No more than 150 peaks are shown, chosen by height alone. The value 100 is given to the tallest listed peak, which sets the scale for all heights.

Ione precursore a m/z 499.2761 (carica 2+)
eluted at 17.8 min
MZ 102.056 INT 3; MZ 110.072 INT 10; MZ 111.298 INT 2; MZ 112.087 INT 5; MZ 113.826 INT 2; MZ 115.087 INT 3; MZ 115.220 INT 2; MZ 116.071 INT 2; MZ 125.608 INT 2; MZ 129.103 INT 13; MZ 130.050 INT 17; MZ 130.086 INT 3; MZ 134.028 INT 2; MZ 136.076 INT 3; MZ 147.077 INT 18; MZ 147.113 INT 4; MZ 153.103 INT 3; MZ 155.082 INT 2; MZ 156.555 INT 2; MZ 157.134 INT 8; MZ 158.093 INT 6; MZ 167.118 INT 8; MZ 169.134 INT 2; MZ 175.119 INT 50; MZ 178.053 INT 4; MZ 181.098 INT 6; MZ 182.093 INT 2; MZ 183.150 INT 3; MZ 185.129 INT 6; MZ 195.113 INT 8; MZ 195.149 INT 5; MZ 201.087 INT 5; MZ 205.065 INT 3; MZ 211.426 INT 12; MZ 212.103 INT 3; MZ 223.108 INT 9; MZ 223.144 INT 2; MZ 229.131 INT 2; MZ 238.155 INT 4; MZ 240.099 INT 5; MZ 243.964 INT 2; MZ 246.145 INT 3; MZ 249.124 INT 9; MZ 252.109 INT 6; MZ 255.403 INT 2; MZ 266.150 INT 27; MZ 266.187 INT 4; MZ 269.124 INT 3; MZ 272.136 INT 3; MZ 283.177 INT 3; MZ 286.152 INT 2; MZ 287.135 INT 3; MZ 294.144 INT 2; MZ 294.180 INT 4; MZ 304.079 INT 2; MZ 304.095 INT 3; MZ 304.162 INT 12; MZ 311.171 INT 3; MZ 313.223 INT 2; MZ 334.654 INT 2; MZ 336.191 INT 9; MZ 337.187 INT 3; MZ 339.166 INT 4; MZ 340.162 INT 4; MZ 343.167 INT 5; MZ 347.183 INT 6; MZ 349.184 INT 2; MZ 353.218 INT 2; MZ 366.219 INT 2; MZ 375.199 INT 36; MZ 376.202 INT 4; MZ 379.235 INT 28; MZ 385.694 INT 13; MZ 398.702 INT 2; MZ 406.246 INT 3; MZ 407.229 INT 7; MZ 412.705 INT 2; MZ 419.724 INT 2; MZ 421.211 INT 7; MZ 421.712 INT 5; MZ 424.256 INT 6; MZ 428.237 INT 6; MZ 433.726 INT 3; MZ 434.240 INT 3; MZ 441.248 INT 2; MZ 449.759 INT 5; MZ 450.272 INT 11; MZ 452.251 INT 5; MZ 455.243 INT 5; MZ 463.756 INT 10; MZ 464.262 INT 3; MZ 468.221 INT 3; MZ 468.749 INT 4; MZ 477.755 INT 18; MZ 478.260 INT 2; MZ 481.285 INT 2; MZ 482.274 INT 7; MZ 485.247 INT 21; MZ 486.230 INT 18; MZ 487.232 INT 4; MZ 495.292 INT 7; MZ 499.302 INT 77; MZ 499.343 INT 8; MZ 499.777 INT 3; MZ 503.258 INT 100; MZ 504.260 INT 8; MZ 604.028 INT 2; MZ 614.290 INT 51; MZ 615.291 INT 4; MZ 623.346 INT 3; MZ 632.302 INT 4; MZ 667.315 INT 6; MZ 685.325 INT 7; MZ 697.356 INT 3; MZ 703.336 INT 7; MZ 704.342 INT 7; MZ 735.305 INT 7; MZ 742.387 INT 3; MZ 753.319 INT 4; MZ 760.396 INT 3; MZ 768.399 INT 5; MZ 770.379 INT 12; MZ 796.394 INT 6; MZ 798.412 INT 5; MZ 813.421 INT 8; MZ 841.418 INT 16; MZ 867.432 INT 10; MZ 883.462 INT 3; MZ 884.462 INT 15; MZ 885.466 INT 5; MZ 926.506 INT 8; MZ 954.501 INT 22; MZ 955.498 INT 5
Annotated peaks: no assignments
Call: no reliable match
Precursor neutral mass: 996.538 Da

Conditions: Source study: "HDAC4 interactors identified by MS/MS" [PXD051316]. The sample analysed here came from Homo sapiens. The sample: strain: SK-LMS-1; material: cell lysate; genotype: HDAC4-GFP expression; treatment: HDAC4-GFP pull-down (GFP-Trap beads); extract: immunoprecipitate, in-gel trypsin digest; method: nano LC-MS/MS, Top20 data-dependent acquisition. The protein sample was treated with trypsin for digestion. Tandem mass spectra were obtained by HCD.